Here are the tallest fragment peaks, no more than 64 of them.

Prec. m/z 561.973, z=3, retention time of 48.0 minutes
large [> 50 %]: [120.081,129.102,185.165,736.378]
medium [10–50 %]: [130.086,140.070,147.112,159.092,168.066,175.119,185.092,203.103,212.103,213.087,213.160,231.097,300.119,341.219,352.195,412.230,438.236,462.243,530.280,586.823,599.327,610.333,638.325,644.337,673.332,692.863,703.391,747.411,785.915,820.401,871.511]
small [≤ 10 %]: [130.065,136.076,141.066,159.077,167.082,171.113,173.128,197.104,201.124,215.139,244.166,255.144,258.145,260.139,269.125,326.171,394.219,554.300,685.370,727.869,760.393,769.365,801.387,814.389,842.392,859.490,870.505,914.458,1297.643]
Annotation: 175.119 y1 +R, 703.391 y6, 352.195 y6 2+, 530.280 y9 2+ +QLD, 586.823 y10 2+ +L, 644.337 y11 2+ +D, 692.863 y12 2+ +P, 462.243 y12 3+, 736.378 y13 2+ +S, 785.915 y14 2+ +V, 213.160 b2 +IV, 685.370 y6-H2O, 801.387 y7-NH3, 727.869 y13-NH3 2+, 185.165 a2, 258.145 internal ASV, 300.119 internal SPD, 326.171 internal PDL
Potential peptides:
- IVSPDLQLDASVRDR: almost certain
Modifications: none | Matched intensity: 39% | Cleavages seen: 8 of 14 | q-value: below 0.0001 | Source protein: Titin (Ttn, A2ASS6) | Organism: Mus musculus | Measured neutral mass: 1682.897 Da | Residues the ladder does not order: Q7-D9, A10-D14

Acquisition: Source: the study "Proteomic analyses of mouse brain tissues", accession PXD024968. Source organism: Mus musculus. enzyme=trypsin. Precursors were fragmented using HCD; instrument: Q Exactive HF.